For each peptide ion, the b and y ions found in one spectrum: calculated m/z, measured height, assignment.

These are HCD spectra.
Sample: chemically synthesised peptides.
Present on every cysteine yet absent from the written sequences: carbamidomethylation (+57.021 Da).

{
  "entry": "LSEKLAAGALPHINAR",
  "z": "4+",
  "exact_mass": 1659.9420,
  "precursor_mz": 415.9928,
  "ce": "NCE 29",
  "peakList": [[175.119, 3, "y1"], [201.123, 7, "b2"], [246.156, 2, "y2"], [305.675, 20, "y5²⁺"], [321.695, 2, "b6²⁺"], [330.166, 1, "b3"], [340.530, 1, "y10³⁺"], [354.201, 94, "y6²⁺"], [360.199, 11, "y3"], [385.724, 1, "b8²⁺"], [410.743, 11, "y7²⁺"], [421.243, 1, "b9²⁺"], [444.602, 21, "y13³⁺"], [446.262, 4, "y8²⁺"], [458.261, 15, "b4"], [473.283, 26, "y4"], [474.772, 27, "y9²⁺"], [487.616, 4, "y14³⁺"], [510.291, 29, "y10²⁺"], [516.627, 52, "y15³⁺"], [545.809, 36, "y11²⁺"], [571.345, 4, "b5"], [594.840, 1, "b12²⁺"], [602.352, 21, "y12²⁺"], [610.342, 18, "y5"], [642.382, 8, "b6"], [666.399, 10, "y13²⁺"], [707.395, 100, "y6"], [708.404, 34, "b14²⁺"], [713.419, 1, "b7"], [770.441, 1, "b8"], [774.436, 1, "y15²⁺"], [820.479, 7, "y7"], [841.478, 6, "b9"], [891.516, 2, "y8"], [948.537, 4, "y9"], [1019.574, 3, "y10"], [1090.612, 1, "y11"]]
}

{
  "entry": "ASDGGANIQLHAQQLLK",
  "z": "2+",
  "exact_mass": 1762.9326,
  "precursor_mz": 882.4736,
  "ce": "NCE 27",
  "peakList": [[147.113, 29, "y1"], [159.076, 2, "b2"], [260.197, 37, "y2"], [331.125, 2, "b4"], [373.281, 24, "y3"], [388.146, 9, "b5"], [459.183, 17, "b6"], [501.340, 20, "y4"], [573.226, 24, "b7"], [596.364, 6, "y10²⁺"], [629.398, 22, "y5"], [632.307, 6, "b13²⁺"], [653.385, 35, "y11²⁺"], [686.310, 40, "b8"], [688.904, 19, "y12²⁺"], [696.337, 37, "b14²⁺"], [700.435, 57, "y6"], [717.415, 19, "y13²⁺"], [745.926, 100, "y14²⁺"], [752.879, 34, "b15²⁺"], [803.439, 51, "y15²⁺"], [809.421, 14, "b16²⁺"], [814.369, 12, "b9"], [837.494, 93, "y7"], [846.955, 24, "y16²⁺"], [927.453, 21, "b10"], [950.578, 63, "y8"], [1064.512, 27, "b11"], [1078.637, 95, "y9"], [1135.549, 17, "b12"], [1191.721, 34, "y10"], [1263.608, 24, "b13"], [1305.764, 37, "y11"], [1376.801, 5, "y12"], [1391.666, 20, "b14"], [1433.822, 2, "y13"], [1490.844, 2, "y14"], [1504.750, 21, "b15"], [1605.871, 2, "y15"], [1617.834, 14, "b16"]]
}

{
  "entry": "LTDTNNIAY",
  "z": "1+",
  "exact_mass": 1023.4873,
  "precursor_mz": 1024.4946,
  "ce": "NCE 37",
  "peakList": [[182.081, 12, "y1"], [215.139, 100, "b2"], [253.118, 10, "y2"], [431.214, 52, "b4"], [545.257, 43, "b5"], [659.299, 57, "b6"], [772.384, 5, "b7"]]
}

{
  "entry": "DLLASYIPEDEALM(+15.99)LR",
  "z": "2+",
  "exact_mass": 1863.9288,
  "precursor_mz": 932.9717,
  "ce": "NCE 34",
  "peakList": [[175.119, 8, "y1"], [229.118, 51, "b2"], [288.203, 4, "y2"], [342.202, 50, "b3"], [413.239, 24, "b4"], [435.238, 7, "y3"], [500.271, 11, "b5"], [545.266, 11, "y9²⁺"], [548.323, 4, "y4"], [601.808, 2, "y10²⁺"], [619.360, 5, "y5"], [663.335, 13, "b6"], [748.402, 10, "y6"], [776.419, 3, "b7"], [863.429, 4, "y7"], [992.472, 2, "y8"], [1089.525, 100, "y9"], [1202.609, 15, "y10"], [1365.672, 5, "y11"], [1452.704, 4, "y12"], [1523.741, 1, "y13"]]
}

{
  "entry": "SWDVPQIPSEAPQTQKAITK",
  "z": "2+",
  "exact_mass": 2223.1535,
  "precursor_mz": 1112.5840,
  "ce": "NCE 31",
  "peakList": [[248.160, 7, "y2"], [274.119, 21, "b2"], [361.245, 3, "y3"], [389.146, 88, "b3"], [432.282, 4, "y4"], [488.214, 19, "b4"], [560.377, 3, "y5"], [699.883, 12, "y13²⁺"], [713.325, 6, "b6"], [756.425, 7, "y14²⁺"], [826.409, 17, "b7"], [868.981, 75, "y16²⁺"], [918.515, 7, "y17²⁺"], [1014.594, 30, "y9"], [1085.631, 10, "y10"], [1301.706, 3, "y12"], [1398.759, 100, "y13"], [1511.843, 7, "y14"], [1736.954, 11, "y16"]]
}

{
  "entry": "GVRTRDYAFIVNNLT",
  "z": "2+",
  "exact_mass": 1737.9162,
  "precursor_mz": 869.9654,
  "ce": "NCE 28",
  "peakList": [[120.066, 3, "y1"], [233.150, 5, "y2"], [313.198, 9, "b3"], [461.235, 7, "y4"], [533.775, 19, "b9²⁺"], [560.304, 7, "y5"], [570.347, 8, "b5"], [590.317, 29, "b10²⁺"], [639.851, 30, "b11²⁺"], [673.388, 5, "y6"], [685.374, 77, "b6"], [696.873, 37, "b12²⁺"], [753.894, 96, "b13²⁺"], [810.436, 100, "b14²⁺"], [820.456, 6, "y7"], [841.455, 4, "y14²⁺"], [848.437, 31, "b7"], [919.474, 5, "b8"], [1054.557, 20, "y9"], [1426.733, 5, "y12"]]
}

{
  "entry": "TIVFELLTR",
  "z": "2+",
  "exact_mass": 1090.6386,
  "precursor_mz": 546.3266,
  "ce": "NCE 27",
  "peakList": [[175.119, 2, "y1"], [215.139, 67, "b2"], [276.167, 5, "y2"], [314.207, 14, "b3"], [389.251, 6, "y3"], [389.727, 1, "y6²⁺"], [439.261, 6, "y7²⁺"], [461.276, 1, "b4"], [495.803, 1, "y8²⁺"], [502.335, 11, "y4"], [590.318, 1, "b5"], [631.377, 24, "y5"], [703.403, 1, "b6"], [778.446, 57, "y6"], [816.487, 1, "b7"], [877.514, 100, "y7"], [990.598, 1, "y8"]]
}

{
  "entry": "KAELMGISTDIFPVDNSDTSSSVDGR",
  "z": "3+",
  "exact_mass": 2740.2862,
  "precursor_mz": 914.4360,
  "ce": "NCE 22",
  "peakList": [[175.119, 2, "y1"], [232.140, 6, "y2"], [329.182, 1, "b3"], [347.167, 7, "y3"], [442.266, 2, "b4"], [446.236, 3, "y4"], [523.763, 8, "b10²⁺"], [533.268, 5, "y5"], [562.744, 1, "y11²⁺"], [573.307, 5, "b5"], [580.305, 11, "b11²⁺"], [620.300, 7, "y6"], [630.328, 2, "b6"], [653.839, 10, "b12²⁺"], [702.366, 8, "b13²⁺"], [707.332, 8, "y7"], [718.318, 100, "y14²⁺"], [743.412, 15, "b7"], [751.900, 4, "b14²⁺"], [791.853, 22, "y15²⁺"], [808.380, 8, "y8"], [830.444, 2, "b8"], [848.395, 1, "y16²⁺"], [866.435, 4, "b16²⁺"], [909.951, 16, "b17²⁺"], [923.406, 9, "y9"], [931.492, 1, "b9"], [967.464, 2, "b18²⁺"], [999.948, 4, "y19²⁺"], [1010.439, 7, "y10"], [1017.988, 2, "b19²⁺"], [1046.519, 9, "b10"], [1061.504, 1, "b20²⁺"], [1124.481, 6, "y11"], [1148.536, 1, "b22²⁺"], [1159.603, 28, "b11"], [1198.070, 1, "b23²⁺"], [1239.508, 9, "y12"], [1255.584, 1, "b24²⁺"], [1306.671, 34, "b12"], [1338.577, 3, "y13"], [1435.630, 24, "y14"], [1502.792, 2, "b14"], [1582.698, 2, "y15"], [1617.819, 1, "b15"]]
}

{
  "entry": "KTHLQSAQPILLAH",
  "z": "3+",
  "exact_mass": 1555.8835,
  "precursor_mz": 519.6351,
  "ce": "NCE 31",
  "peakList": [[156.077, 65, "y1"], [227.114, 36, "y2"], [230.150, 2, "b2"], [240.650, 1, "b4²⁺"], [283.687, 1, "y5²⁺"], [304.679, 8, "b5²⁺"], [332.213, 62, "y6²⁺"], [340.198, 24, "y3"], [348.195, 13, "b6²⁺"], [367.209, 6, "b3"], [383.714, 35, "b7²⁺"], [447.743, 44, "b8²⁺"], [453.282, 47, "y4"], [480.293, 7, "b4"], [496.270, 9, "b9²⁺"], [539.306, 1, "y10²⁺"], [552.812, 4, "b10²⁺"], [566.366, 15, "y5"], [608.352, 11, "b5"], [609.354, 4, "b11²⁺"], [663.419, 100, "y6"], [695.383, 6, "b6"], [766.421, 32, "b7"], [791.477, 2, "y7"], [894.479, 24, "b8"], [949.547, 2, "y9"]]
}

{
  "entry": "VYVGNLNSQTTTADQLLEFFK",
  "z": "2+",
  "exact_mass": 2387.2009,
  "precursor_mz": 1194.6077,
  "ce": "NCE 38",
  "peakList": [[147.113, 55, "y1"], [263.139, 100, "b2"], [294.181, 99, "y2"], [441.250, 95, "y3"], [570.292, 94, "y4"], [683.376, 88, "y5"], [771.396, 15, "y13²⁺"], [796.460, 50, "y6"], [924.519, 34, "y7"], [1039.546, 29, "y8"], [1110.583, 29, "y9"], [1211.631, 23, "y10"], [1312.678, 36, "y11"]]
}

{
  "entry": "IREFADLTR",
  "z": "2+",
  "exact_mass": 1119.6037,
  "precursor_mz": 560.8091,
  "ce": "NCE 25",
  "peakList": [[175.119, 26, "y1"], [270.192, 7, "b2"], [276.167, 3, "y2"], [366.687, 1, "b6²⁺"], [389.251, 100, "y3"], [399.235, 6, "b3"], [423.229, 1, "b7²⁺"], [473.753, 2, "b8²⁺"], [504.267, 5, "y8²⁺"], [504.278, 5, "y4"], [546.303, 2, "b4"], [575.315, 4, "y5"], [617.341, 3, "b5"], [722.383, 7, "y6"], [732.367, 72, "b6"], [845.452, 8, "b7"], [851.426, 15, "y7"], [946.499, 9, "b8"]]
}

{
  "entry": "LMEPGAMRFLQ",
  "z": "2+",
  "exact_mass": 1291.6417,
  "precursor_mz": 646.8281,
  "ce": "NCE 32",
  "peakList": [[147.076, 17, "y1"], [245.132, 30, "b2"], [260.160, 2, "y2"], [374.174, 7, "b3"], [460.245, 38, "y8²⁺"], [471.227, 1, "b4"], [563.330, 5, "y4"], [694.370, 10, "y5"], [765.408, 6, "y6"], [822.429, 22, "y7"], [919.482, 100, "y8"], [1048.524, 19, "y9"], [1146.580, 2, "b10"], [1179.565, 2, "y10"]]
}